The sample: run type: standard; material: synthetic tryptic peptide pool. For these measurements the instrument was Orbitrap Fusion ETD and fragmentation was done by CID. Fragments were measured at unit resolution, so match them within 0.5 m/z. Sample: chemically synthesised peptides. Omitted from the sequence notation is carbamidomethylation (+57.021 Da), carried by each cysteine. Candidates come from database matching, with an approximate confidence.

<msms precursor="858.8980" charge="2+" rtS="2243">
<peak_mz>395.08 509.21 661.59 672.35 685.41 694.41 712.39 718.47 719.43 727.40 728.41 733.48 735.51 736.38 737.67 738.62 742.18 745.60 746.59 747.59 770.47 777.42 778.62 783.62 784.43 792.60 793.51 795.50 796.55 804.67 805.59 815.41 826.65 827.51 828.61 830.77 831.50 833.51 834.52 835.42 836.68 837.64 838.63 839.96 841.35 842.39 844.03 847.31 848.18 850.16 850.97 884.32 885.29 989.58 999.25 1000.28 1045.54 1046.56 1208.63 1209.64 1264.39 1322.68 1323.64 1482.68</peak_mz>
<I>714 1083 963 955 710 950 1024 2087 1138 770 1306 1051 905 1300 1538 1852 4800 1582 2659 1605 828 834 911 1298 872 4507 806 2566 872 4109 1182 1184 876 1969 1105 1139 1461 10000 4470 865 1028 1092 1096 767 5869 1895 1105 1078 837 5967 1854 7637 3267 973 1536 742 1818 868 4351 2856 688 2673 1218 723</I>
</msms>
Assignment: LLLLHGADPDYNCTD
Probability: 0.99
Modifications: only the fixed ones
Monoisotopic mass: 1715.7825 Da
Cleavages seen: 8 of 14
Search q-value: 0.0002
Measured neutral mass: 1715.781 Da
Peaks accounted for: 395.08: y3, 509.21: y4, 672.35: y5, 718.47: b7, 719.43: b7 13C, 742.18: b13^2, 792.60: b14^2, 815.41: b8-H2O, 833.51: b8, 834.52: b8 13C, 850.16: precursor-H2O^2, 884.32: y7, 885.29: y7 13C, 999.25: y8, 1000.28: y8 13C, 1045.54: b10, 1046.56: b10 13C, 1208.63: b11, 1209.64: b11 13C, 1264.39: y11, 1322.68: b12, 1323.64: b12 13C, 1482.68: b13